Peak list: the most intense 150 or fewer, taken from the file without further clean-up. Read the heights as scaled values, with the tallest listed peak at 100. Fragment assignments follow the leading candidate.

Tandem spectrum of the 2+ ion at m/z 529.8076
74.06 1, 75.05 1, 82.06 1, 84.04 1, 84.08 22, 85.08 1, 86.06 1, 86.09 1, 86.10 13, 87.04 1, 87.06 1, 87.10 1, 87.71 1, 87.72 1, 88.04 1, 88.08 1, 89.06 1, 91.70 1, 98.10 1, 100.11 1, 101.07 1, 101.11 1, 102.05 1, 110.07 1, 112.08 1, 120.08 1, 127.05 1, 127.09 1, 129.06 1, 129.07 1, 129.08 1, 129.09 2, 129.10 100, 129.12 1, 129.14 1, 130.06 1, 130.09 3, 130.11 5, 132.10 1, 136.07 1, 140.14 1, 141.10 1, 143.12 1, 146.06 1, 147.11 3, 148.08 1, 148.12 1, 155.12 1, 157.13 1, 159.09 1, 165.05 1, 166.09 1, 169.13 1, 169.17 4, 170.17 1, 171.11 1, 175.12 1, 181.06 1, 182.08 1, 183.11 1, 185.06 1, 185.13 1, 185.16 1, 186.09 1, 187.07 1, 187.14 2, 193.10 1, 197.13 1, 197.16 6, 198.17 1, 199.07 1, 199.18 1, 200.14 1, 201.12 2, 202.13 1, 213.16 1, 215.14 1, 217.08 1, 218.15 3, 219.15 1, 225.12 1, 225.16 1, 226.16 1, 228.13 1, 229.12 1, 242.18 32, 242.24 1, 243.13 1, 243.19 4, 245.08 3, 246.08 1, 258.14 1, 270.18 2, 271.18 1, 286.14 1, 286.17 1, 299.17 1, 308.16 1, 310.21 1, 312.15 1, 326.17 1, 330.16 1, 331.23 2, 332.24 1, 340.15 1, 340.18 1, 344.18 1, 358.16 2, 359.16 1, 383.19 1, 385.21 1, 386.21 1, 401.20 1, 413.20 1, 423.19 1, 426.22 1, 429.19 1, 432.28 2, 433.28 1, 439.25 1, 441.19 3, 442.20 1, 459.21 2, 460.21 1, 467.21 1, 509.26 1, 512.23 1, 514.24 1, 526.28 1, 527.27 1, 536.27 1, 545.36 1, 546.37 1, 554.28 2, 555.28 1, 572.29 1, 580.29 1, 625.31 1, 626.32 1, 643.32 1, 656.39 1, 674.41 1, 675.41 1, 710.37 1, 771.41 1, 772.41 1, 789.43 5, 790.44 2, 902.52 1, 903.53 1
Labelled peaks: 129.10 a1, 242.18 a2, 84.08 imm. K-17, 86.10 imm. L/I, 789.43 y7, 243.19 a2 M+1, 218.15 y2, 147.11 y1, 245.08 int DE, 130.09 y1-17, 790.44 y7 M+1, 331.23 y3, 432.28 y4, 270.18 b2, 358.16 int LDE, 201.12 y2-17, 187.14 int LT-28, 459.21 int DELT, 674.41 y6, 200.14 y2-18, 215.14 int LT, 545.36 y5, 902.52 y8, 85.08 imm. K-17 M+1, 385.21 b3, 197.13 int LT-18, 217.08 int DE-28, 84.04 imm. E-18, 903.53 y8 M+1, 433.28 y4 M+1, 326.17 int ELT-18, 675.41 y6 M+1, 229.12 int LD, 87.10 imm. L/I M+1, 286.17 int TLA, 74.06 imm. T, 101.11 imm. K, 157.13 int LA-28, 185.13 int LA, 546.37 y5 M+1, 102.05 imm. E, 332.24 y3 M+1, 359.16 int LDE M+1, 656.39 y6-18, 219.15 y2 M+1, 202.13 y2-17 M+1, 344.18 int ELT, 771.41 y7-18, 225.12 int EL-18, 460.21 int DELT M+1, 243.13 int EL, 271.18 b2 M+1, 386.21 b3 M+1, 246.08 int DE M+1, 710.37 b6-18, 148.12 y1 M+1, 772.41 y7-18 M+1, 88.04 imm. D, 340.15 int LDE-18
Rank 1: (cam)-VLDELTLAK (75%)
Precursor neutral mass: 1057.601 Da

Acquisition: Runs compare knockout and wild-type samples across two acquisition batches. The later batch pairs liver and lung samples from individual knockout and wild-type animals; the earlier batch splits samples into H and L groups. Recorded for this sample: genotype: wild type. Digestion protease: trypsin. Fragmentation by HCD.